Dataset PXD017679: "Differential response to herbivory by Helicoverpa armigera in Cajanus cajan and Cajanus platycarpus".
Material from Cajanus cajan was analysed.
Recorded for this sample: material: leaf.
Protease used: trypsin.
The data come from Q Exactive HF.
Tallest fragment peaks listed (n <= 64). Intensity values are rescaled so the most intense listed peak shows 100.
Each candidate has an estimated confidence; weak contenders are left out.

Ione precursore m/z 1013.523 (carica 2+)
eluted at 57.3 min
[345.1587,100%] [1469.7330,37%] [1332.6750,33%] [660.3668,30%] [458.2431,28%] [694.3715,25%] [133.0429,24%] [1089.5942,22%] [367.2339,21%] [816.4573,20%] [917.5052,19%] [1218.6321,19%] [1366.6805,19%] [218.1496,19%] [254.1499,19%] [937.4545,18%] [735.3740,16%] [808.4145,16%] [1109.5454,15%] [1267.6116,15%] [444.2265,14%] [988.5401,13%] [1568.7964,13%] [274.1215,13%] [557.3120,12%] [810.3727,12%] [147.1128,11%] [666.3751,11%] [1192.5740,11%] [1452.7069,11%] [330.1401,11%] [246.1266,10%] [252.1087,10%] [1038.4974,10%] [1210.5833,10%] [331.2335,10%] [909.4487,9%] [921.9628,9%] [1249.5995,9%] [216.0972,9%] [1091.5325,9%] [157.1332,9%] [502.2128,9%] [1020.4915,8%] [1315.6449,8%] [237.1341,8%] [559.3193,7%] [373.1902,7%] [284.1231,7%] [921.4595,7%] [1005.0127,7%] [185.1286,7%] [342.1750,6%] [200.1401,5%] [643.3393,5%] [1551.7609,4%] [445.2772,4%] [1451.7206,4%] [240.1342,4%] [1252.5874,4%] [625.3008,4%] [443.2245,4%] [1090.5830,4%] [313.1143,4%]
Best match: AIC[Carbamidomethyl]IVHNETATGVTNNLAK
Confidence in the match: 0.99
Other possibilities: n/a
Formula: C85H144N26O29S | Intensity explained: 87% | Bond coverage: 17 of 18 | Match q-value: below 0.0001 | Species: Cajanus cajan | Stretches of unproven order: A1-I2
Assigned peaks: 345.1587: b3, 1469.7330: y14, 1332.6750: y13, 660.3668: y6, 458.2431: b4, 694.3715: b6, 133.0429: immonium C(cam), 1089.5942: y11, 816.4573: y8, 917.5052: y9, 1218.6321: y12, 1366.6805: b13, 218.1496: y2, 937.4545: b8, 735.3740: y14++, 808.4145: b7, 1109.5454: b10, 1267.6116: b12, 988.5401: y10, 1568.7964: y15, 274.1215: internal-IC[Carbamidomethyl], 557.3120: b5, 147.1128: y1, 666.3751: a6, 1192.5740: b11-H2O, 1452.7069: y14-NH3, 330.1401: internal-TNN, 246.1266: internal-IC[Carbamidomethyl]-CO, 252.1087: internal-HN, 1038.4974: b9, 1210.5833: b11, 331.2335: y3, 921.9628: y17++ iso1, 1249.5995: b12-H2O, 216.0972: internal-TN, 1091.5325: b10-H2O, 157.1332: a2, 1020.4915: b9-H2O, 1315.6449: y13-NH3, 237.1341: internal-VH, 559.3193: y5, 373.1902: internal-C[Carbamidomethyl]IV, 921.4595: y17++, 1005.0127: precursor-NH3++, 185.1286: b2, 342.1750: internal-NNL, 200.1401: y2-H2O, 643.3393: y6-NH3, 445.2772: y4, 1451.7206: y14-H2O, 625.3008: b12-H2O++, 443.2245: internal-TNNL